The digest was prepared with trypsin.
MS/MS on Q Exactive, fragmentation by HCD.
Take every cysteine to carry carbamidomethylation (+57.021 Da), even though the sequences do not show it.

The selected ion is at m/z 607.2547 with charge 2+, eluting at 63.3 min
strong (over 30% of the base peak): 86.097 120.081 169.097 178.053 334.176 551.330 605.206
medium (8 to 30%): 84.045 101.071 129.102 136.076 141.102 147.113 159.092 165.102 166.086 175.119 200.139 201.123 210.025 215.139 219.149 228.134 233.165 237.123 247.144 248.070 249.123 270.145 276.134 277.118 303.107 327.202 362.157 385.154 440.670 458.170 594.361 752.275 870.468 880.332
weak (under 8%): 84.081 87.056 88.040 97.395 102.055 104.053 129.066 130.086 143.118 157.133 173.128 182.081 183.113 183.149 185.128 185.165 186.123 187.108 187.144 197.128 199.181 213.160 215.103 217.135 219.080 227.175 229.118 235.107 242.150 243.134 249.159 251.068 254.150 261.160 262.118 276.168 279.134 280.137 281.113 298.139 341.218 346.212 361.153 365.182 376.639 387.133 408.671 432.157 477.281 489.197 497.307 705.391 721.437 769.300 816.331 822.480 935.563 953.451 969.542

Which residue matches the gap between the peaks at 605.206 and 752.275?
Gap of 147.069 observed, consistent with residue mass 147.068 for phenylalanine (F).

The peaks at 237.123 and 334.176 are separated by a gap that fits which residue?
Observed difference: 97.053. Matching residue: proline (P). Residue mass: 97.053.

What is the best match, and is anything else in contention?
1. CPEAM(+15.99)FQPAF [confident, 99%]

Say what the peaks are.
imm E-18 = 84.05 | imm Q = 101.07 | imm E = 102.06 | imm M = 104.05 | imm F = 120.08 | y1 = 166.09 | y2 = 237.12 | int(PEA) = 298.14 | y3 = 334.18 | b3 = 387.13 | b4 = 458.17 | b5 = 605.21 | b6 = 752.28 | b7-64 = 816.33 | b7 = 880.33

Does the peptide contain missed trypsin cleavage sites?
No missed sites.

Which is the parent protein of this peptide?
Beta-actin (PLOB_00035721, A0ABN8MVN0), residues 258 to 267 (not unique: other genes encoding it, 1).

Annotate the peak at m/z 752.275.
The signal at m/z 752.275 corresponds to b6, namely the first 6 residues (CPEAMF), charge 1+.